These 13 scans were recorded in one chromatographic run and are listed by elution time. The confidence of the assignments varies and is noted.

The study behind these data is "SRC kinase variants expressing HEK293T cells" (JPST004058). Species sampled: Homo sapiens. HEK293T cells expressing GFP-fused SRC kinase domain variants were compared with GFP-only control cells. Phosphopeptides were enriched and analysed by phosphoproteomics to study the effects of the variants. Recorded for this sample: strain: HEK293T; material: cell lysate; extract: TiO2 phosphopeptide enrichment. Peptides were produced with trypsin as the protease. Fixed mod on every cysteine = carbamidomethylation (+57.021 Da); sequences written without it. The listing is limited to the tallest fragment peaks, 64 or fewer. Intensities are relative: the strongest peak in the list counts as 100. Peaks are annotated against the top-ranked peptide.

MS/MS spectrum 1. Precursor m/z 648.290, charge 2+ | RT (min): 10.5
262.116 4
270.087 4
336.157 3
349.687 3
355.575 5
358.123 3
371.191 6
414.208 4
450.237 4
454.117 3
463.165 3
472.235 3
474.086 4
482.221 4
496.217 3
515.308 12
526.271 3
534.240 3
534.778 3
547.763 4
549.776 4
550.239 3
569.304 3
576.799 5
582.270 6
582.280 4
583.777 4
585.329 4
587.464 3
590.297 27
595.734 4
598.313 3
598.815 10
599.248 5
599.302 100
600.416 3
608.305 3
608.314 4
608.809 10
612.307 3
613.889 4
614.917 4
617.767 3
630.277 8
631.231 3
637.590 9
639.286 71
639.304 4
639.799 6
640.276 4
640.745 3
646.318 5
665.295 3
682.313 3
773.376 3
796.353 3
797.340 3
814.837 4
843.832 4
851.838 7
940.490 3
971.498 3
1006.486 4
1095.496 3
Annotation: 349.687 is y6-H3PO4^2 | 371.191 is b3 | 414.208 is y7-H3PO4^2 | 482.221 is b4-H2O | 515.308 is y4 | 534.778 is y9-H3PO4^2 | 583.777 is y9^2 | 599.302 is parent-H3PO4^2 | 639.286 is parent-H2O^2 | 665.295 is y5-NH3 | 682.313 is y5 | 796.353 is y6 | 940.490 is y8-H3PO4
Sequences that fit:
- EQLENS(+79.97)PSRR | 98%
Chemical formula: C48H83N18O22P
Taxon: Homo sapiens
Order taken from the database: Q2-L3, P7-R10

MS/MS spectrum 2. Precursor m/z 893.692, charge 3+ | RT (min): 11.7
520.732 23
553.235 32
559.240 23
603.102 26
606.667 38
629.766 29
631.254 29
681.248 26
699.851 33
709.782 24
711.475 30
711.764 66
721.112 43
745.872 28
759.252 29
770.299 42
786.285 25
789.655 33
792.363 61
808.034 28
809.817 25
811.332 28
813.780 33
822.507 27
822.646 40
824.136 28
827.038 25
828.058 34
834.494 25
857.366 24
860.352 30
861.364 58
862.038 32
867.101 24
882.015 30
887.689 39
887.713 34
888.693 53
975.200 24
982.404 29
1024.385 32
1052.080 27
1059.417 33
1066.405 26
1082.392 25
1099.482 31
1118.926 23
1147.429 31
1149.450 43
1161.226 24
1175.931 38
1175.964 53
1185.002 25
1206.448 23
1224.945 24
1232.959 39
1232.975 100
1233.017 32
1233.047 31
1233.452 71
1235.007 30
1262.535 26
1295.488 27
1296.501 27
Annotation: 759.252 is y6 | 887.689 is parent-H2O^3 | 1066.405 is y19-H2O^2 | 1118.926 is y20^2 | 1147.429 is y21^2 | 1175.931 is y22^2 | 1232.959 is y23^2
Sequences that fit:
- TLNGGSDAQDGNQPQHNGES(+79.97)NEDSK | 35%
- TLNGGSDAQDGNQPQHNGESNEDS(+79.97)K | 25%
- something unlisted | 40%
The site of the modification is ambiguous.

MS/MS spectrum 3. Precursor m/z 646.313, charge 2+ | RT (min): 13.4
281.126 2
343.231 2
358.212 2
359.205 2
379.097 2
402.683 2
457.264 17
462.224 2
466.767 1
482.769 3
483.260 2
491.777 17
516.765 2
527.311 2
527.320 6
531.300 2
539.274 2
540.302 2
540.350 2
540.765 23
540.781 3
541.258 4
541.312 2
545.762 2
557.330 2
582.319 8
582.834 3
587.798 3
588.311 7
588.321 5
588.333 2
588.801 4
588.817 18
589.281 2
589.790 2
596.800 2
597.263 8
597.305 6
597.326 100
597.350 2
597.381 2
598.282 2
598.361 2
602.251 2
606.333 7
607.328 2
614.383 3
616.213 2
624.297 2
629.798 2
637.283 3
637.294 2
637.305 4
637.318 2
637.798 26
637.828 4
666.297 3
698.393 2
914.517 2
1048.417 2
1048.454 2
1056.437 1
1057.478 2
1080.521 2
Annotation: 281.126 is b3-H3PO4 | 358.212 is y6^2 | 359.205 is internal-TTR | 379.097 is b3 | 457.264 is y8^2 | 491.777 is y9-H3PO4^2 | 540.302 is y10-H3PO4^2 | 540.765 is y9^2 | 589.281 is y10^2 | 597.326 is parent-H3PO4^2 | 597.350 is y5-NH3 | 614.383 is y5 | 637.305 is parent-H2O^2 | 637.798 is parent-NH3^2 | 698.393 is y6-NH3 | 1080.521 is y9
Sequences that fit:
- NPS(+79.97)PTTRPVSR | 98%
Chemical formula: C50H87N18O20P
Taxon: Homo sapiens
Order taken from the database: P4-T5, R7-R11

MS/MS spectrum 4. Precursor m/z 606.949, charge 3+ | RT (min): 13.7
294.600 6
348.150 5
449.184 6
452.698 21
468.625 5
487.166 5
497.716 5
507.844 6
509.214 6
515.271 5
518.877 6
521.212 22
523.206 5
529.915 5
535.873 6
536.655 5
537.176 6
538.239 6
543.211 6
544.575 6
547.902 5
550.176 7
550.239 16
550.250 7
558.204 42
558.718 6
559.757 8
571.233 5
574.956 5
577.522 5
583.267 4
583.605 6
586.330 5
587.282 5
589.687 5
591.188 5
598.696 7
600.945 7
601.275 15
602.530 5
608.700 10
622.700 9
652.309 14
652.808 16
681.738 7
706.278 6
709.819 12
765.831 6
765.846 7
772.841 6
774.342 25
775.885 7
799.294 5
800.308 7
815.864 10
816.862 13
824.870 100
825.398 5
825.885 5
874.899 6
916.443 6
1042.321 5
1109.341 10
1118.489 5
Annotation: 452.698 is y6^2 | 550.250 is y13^3 | 559.757 is y8^2 | 571.233 is b10-NH3^2 | 583.267 is y14^3 | 583.605 is y14^3 M+1 | 600.945 is parent-H2O^3 | 601.275 is parent-NH3^3 | 652.309 is y10^2 | 652.808 is y10^2 M+1 | 709.819 is y11^2 | 765.831 is y12-NH3^2 | 772.841 is b13^2 | 774.342 is y12^2 | 815.864 is y13-H2O^2 | 824.870 is y13^2 | 1118.489 is y8
Sequences that fit:
- AVTEDGKVDY(+79.97)RTEQK | 99%
Chemical formula: C73H120N21O31P
Taxon: Homo sapiens
Order taken from the database: G6-K7, V8-D9, Y10-E13, Q14-K15

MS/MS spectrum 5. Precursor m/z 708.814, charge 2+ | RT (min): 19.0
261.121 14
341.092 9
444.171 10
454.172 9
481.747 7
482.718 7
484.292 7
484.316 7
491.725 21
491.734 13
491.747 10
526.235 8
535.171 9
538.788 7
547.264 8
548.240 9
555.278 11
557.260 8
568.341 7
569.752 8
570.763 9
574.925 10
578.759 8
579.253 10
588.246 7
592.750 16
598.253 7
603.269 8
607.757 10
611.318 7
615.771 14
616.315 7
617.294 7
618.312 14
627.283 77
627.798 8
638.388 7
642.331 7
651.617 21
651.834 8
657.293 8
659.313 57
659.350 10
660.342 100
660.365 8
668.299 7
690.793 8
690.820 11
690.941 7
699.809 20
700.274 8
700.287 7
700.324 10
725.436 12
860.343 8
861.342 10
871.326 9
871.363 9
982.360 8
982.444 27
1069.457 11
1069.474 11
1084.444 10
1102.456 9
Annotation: 261.121 is b2 | 482.718 is y8-H2O^2 | 484.292 is y4 | 491.725 is y8^2 | 526.235 is y9-H2O^2 | 569.752 is y10-H2O^2 | 578.759 is y10^2 | 627.283 is y11^2 | 699.809 is parent-H2O^2 | 982.444 is y8 | 1069.474 is y9
Sequences that fit:
- YPSSPY(+79.97)SAHISK | 85%
- something unlisted | 15%
Chemical formula: C61H90N15O22P
Taxon: Homo sapiens
Order taken from the database: P5-A8, H9-K12

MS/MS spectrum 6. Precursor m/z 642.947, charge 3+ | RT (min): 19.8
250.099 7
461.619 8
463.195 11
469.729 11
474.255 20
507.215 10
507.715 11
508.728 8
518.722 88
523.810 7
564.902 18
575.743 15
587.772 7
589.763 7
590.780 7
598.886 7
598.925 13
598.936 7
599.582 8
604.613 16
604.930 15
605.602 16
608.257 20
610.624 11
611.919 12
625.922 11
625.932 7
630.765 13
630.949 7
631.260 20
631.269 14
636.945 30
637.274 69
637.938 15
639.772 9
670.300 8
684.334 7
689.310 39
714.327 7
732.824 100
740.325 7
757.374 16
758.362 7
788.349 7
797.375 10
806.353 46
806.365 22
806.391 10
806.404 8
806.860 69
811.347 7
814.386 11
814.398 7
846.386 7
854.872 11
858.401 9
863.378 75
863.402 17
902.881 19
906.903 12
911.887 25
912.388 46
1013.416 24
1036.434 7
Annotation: 463.195 is b4 | 474.255 is y4 | 507.215 is y9^2 | 507.715 is y9^2 M+1 | 575.743 is y10^2 | 590.780 is y11-H3PO4^2 | 604.930 is y16^3 | 630.765 is y11-H2O^2 | 631.260 is y11-NH3^2 | 631.269 is y11-H2O^2 M+1 | 636.945 is parent-H2O^3 | 637.274 is parent-NH3^3 | 639.772 is y11^2 | 689.310 is y12^2 | 732.824 is y13^2 | 757.374 is y14-H3PO4^2 | 806.353 is y14^2 | 814.386 is y15-H3PO4^2 | 854.872 is y15-NH3^2 | 863.378 is y15^2 | 906.903 is y16^2 | 1013.416 is y9
Sequences that fit:
- NSNFSVQHPSSTS(+79.97)PTEK | 65%
- NSNFSVQHPSS(+79.97)TSPTEK | 15%
- NSNFSVQHPSST(+79.97)SPTEK | 10%
The site of the modification is ambiguous.
Taxon: Homo sapiens

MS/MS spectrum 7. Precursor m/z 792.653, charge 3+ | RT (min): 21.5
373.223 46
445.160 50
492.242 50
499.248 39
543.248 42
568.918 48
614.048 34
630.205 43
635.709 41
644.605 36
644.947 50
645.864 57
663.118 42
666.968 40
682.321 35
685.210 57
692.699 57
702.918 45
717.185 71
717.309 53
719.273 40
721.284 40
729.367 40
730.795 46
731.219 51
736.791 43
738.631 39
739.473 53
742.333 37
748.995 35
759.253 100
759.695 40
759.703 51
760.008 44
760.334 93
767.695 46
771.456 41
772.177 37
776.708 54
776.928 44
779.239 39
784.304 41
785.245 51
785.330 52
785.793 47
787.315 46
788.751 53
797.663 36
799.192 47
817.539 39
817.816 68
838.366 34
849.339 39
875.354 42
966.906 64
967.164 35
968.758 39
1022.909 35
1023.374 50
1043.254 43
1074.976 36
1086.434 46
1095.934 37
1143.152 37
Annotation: 445.160 is b4 | 742.333 is b7 | 817.816 is y13^2 | 1086.434 is y18-H2O^2
Sequences that fit:
- EGEEPTVY(+79.97)SDEEEPKDESAR | 50%
- EGEEPTVYSDEEEPKDES(+79.97)AR | 5%
- something unlisted | 45%
The site of the modification is ambiguous.

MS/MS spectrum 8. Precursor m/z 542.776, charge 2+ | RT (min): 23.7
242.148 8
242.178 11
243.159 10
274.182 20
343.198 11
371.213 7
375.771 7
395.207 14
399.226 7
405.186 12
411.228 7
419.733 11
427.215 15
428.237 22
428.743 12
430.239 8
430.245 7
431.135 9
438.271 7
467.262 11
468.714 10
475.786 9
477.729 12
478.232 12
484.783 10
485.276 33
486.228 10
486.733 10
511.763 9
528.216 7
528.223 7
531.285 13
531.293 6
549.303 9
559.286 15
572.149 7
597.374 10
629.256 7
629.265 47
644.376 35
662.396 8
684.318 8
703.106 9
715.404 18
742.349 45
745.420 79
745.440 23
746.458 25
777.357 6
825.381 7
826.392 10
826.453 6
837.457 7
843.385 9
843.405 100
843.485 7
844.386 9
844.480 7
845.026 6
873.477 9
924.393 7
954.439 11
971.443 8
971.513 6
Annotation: 242.148 is b2 | 274.182 is y2 | 343.198 is b3 | 430.239 is y4-H3PO4 | 438.271 is b4-H2O | 486.228 is y8^2 | 486.733 is y8^2 M+1 | 528.216 is y4 | 531.285 is y5-H3PO4 | 629.265 is y5 | 644.376 is y6-H3PO4 | 742.349 is y6 | 745.420 is y7-H3PO4 | 825.381 is y7-H2O | 843.405 is y7 | 873.477 is y8-H3PO4 | 954.439 is y8-NH3 | 971.443 is y8
Sequences that fit:
- IQTLTSS(+79.97)VR | 80%
- IQTLTS(+79.97)SVR | 20%
The site of the modification is ambiguous.
Taxon: Homo sapiens

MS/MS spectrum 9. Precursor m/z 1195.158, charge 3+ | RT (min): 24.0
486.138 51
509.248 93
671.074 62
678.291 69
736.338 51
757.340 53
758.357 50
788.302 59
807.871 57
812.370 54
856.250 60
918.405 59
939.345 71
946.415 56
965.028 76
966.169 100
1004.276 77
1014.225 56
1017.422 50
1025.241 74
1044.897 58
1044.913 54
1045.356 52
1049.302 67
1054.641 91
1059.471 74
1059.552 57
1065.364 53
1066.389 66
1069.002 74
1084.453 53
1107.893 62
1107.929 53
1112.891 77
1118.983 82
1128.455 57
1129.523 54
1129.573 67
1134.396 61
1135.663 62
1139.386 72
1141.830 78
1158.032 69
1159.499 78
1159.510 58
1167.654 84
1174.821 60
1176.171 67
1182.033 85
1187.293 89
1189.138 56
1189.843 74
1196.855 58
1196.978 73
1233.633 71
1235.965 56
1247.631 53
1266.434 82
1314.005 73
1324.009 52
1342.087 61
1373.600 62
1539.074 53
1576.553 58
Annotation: 486.138 is b4 | 509.248 is y5 | 678.291 is y13-H2O^2 | 807.871 is y16^2 | 946.415 is y18^2 | 1065.364 is b9 | 1159.510 is y23^2 | 1189.138 is parent-H2O^3 | 1266.434 is b11 | 1373.600 is y13
Sequences that fit:
- QGGY(+79.97)SQSNYNSPGSGQNYSGPPSSYQSSQGGYGR | 30%
- QGGYSQSNY(+79.97)NSPGSGQNYSGPPSSYQSSQGGYGR | 25%
- something unlisted | 45%
The site of the modification is ambiguous.

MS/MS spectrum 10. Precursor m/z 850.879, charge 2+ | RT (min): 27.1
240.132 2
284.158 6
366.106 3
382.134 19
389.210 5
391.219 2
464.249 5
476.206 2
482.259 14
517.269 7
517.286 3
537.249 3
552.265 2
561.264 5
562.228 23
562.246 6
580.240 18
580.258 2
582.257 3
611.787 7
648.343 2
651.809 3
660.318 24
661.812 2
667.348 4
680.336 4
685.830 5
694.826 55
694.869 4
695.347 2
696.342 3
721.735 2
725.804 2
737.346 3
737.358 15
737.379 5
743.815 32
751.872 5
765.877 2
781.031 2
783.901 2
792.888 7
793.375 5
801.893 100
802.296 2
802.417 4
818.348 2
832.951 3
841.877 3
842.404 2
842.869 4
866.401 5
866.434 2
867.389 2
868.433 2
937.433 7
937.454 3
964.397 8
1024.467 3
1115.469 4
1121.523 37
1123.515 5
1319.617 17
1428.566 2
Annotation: 284.158 is b3-H3PO4 | 366.106 is internal-S(+79.97)PT | 382.134 is b3 | 389.210 is y3 | 482.259 is b5-H3PO4 | 517.269 is y4 | 552.265 is y10-H2O^2 | 561.264 is y10^2 | 562.228 is b5-H2O | 580.240 is b5 | 611.787 is y11^2 | 651.809 is y12-NH3^2 | 660.318 is y12^2 | 680.336 is y5 | 694.826 is y13-H3PO4^2 | 737.358 is y6 | 737.379 is b8-H3PO4 | 743.815 is y13^2 | 801.893 is parent-H3PO4^2 | 841.877 is parent-H2O^2 | 866.401 is y7 | 866.434 is b9-H3PO4 | 937.433 is y8 | 964.397 is b9 | 1024.467 is y9 | 1121.523 is y10 | 1319.617 is y12
Sequences that fit:
- TLS(+79.97)PTPSAEGYQDVR | 99%
Chemical formula: C69H110N19O29P
Taxon: Homo sapiens
Order taken from the database: T1-L2, D13-R15

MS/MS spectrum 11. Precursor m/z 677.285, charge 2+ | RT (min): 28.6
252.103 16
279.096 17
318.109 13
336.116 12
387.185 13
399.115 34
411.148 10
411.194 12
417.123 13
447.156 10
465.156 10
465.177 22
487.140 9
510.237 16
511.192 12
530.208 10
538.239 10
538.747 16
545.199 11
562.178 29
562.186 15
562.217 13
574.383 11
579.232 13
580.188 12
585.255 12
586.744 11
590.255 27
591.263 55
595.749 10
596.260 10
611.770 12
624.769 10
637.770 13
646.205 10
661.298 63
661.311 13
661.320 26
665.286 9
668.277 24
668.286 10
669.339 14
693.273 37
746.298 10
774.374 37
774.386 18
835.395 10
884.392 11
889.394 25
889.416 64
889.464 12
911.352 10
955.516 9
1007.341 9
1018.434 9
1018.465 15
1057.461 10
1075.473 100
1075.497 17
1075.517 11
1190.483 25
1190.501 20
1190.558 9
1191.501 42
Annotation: 279.096 is b2 | 318.109 is b3-H2O | 336.116 is b3 | 417.123 is internal-DGED | 447.156 is b4-H2O | 465.156 is b4 | 538.239 is y9^2 | 562.178 is b5-H2O | 580.188 is b5 | 586.744 is y10-H2O^2 | 590.255 is y4 | 595.749 is y10^2 | 661.298 is y5 | 668.277 is parent-H2O^2 | 693.273 is b6 | 746.298 is b7-H2O | 774.374 is y6 | 889.416 is y7 | 1007.341 is b8 | 1018.434 is y8 | 1057.461 is y9-H2O | 1075.473 is y9 | 1190.501 is y10
Sequences that fit:
- YDGEDLAY(+79.97)TVK | 99%
Chemical formula: C57H85N12O24P
Taxon: Homo sapiens
Order taken from the database: T9-K11

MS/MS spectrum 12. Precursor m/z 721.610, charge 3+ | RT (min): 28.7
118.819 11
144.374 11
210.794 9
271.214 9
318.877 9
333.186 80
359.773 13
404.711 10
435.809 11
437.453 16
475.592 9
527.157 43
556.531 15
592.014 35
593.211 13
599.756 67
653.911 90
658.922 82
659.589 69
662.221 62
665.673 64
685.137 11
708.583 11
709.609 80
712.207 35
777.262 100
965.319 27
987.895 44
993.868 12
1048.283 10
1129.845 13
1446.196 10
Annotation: 333.186 is y2 | 599.756 is y9^2 | 965.319 is b8
Sequences that fit:
- STPYSAY(+79.97)DPETY(+79.97)TGHWK | 20%
- STPY(+79.97)SAYDPETY(+79.97)TGHWK | 15%
- S(+79.97)TPYSAYDPETY(+79.97)TGHWK | 5%
- ST(+79.97)PYSAYDPETY(+79.97)TGHWK | 5%
- something unlisted | 55%
The site of the modification is ambiguous.

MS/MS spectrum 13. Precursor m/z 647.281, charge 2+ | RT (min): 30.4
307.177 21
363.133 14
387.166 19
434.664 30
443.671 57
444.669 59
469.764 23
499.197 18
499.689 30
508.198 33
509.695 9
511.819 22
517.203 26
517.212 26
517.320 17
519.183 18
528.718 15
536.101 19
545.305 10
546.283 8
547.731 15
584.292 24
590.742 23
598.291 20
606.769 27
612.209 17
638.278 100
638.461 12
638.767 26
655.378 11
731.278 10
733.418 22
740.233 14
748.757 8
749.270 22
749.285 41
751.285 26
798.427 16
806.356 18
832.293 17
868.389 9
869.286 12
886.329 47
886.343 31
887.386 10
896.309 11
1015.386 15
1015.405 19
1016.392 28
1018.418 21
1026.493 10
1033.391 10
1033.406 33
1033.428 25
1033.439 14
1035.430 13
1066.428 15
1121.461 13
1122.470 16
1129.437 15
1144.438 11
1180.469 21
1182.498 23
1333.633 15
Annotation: 434.664 is y6-H2O^2 | 443.671 is y6^2 | 508.198 is y7-H2O^2 | 517.203 is y7^2 | 519.183 is y3 | 590.742 is y8^2 | 598.291 is parent-H3PO4^2 | 638.278 is parent-H2O^2 | 638.767 is parent-NH3^2 | 731.278 is y5-H2O | 749.270 is y5 | 886.329 is y6 | 1015.386 is y7-H2O | 1016.392 is y7-NH3 | 1018.418 is b7 | 1033.406 is y7 | 1129.437 is b8-H2O | 1180.469 is y8
Sequences that fit:
- LFFHTEY(+79.97)EK | 99%
Chemical formula: C59H81N12O19P
Taxon: Homo sapiens
Order taken from the database: T5-E6, E8-K9